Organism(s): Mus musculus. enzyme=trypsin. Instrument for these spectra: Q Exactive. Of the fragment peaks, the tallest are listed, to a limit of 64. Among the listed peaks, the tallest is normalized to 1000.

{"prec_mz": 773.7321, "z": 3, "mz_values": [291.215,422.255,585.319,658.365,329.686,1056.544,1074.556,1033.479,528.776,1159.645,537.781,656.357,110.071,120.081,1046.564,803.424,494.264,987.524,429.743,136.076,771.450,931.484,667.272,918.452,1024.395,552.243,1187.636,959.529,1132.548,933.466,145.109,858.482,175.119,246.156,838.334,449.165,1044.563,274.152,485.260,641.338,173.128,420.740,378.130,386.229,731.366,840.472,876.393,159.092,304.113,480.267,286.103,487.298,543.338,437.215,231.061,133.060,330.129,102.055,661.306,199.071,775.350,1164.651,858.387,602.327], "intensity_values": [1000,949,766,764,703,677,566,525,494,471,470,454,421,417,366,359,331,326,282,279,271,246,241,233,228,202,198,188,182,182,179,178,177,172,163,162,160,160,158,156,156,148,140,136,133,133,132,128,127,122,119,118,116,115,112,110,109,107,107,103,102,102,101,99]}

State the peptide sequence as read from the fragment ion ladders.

The precursor's neutral mass is 2318.174 Da, given m/z 773.7321 and charge 3+.

Starting from water plus a proton (19.018), the y series reads from the C-terminus:
y1 291.215: +272.197 = K(+144.10)
y2 422.255: +131.040 = M
y3 585.319: +163.064 = Y
y4 656.357: +71.038 = A
y5 803.424: +147.067 = F
y6 918.452: +115.028 = D
y7 1033.479: +115.027 = a mass that would fit D
y8 1132.548: +99.069 = V
Delta mass, final y ion to intact peptide (MH+): 1186.63 = a stretch that the mass alone does not identify

b series, N-terminal end first, starting from the mass of a proton (1.007):
b(n) 543.338: +542.331 = a stretch that the mass alone does not identify
b(n) 658.365: +115.027 = D
b(n) 771.450: +113.085 = L/I
b(n) 858.482: +87.032 = S
b(n) 987.524: +129.042 = E
b(n) 1074.556: +87.032 = S
b(n) 1187.636: +113.080 = L/I

So far the sequence reads (542.331 Da)DLSESLV(115.027 Da)DFAYMK(+144.10), with masses in place of the unread parts. Mass does not tell L from I, so L stands for either.

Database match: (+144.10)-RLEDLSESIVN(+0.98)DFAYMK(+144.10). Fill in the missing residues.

(+144.10)-RLE accounts for the 542.331 gap (calc. 542.330).
N(+0.98) accounts for the 115.027 gap (calc. 115.027).
The whole peptide comes to 2318.171 Da, against 2318.174 measured.

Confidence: 99%
Identified fragments: y1 = 291.215, y2 = 422.255, y3 = 585.319, y4 = 656.357, y5 = 803.424, y6 = 918.452, y7 = 1033.479, y8 = 1132.548, b3 = 543.338, b4 = 658.365, b4++ = 329.686, b5 = 771.450, b5++ = 386.229, b6 = 858.482, b6++ = 429.743, b7 = 987.524, b7++ = 494.264, b8 = 1074.556, b8++ = 537.781, b9 = 1187.636, b4-NH3 = 641.338, b6-H2O = 840.472, b6-H2O++ = 420.740, b7-H2O++ = 485.260, b8-H2O = 1056.544, b8-H2O++ = 528.776, a7 = 959.529, a8 = 1046.564, a9 = 1159.645, internal N(+0.98)D = 231.061, internal SES-H2O = 286.103, internal SES = 304.113, internal VN(+0.98)D = 330.129, internal N(+0.98)DF = 378.130, internal N(+0.98)DFA = 449.165, immonium E = 102.055, immonium F = 120.081, immonium Y = 136.076, intact tag = 145.109